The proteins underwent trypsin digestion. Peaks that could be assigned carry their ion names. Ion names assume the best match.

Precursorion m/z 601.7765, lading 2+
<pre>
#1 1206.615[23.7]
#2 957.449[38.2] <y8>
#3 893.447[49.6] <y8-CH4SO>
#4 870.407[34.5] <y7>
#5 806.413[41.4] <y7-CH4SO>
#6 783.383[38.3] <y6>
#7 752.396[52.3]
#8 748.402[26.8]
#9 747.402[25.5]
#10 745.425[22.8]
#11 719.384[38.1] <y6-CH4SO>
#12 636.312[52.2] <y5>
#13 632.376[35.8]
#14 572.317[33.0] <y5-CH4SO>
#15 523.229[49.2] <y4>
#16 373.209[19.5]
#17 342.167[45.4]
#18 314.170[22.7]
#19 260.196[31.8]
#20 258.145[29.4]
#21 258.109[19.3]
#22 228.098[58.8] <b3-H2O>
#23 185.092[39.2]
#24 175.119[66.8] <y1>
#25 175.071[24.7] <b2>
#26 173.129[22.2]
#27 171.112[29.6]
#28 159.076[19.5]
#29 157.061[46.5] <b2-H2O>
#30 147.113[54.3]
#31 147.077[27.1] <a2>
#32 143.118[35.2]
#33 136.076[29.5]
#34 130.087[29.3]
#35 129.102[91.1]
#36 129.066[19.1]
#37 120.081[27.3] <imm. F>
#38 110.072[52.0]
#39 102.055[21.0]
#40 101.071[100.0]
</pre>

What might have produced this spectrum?
SSASSFLNM(+15.99)SR, 99%

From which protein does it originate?
AarF domain-containing protein kinase 1 (Adck1, Q9D0L4), residues 449 to 459.

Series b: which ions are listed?
b2.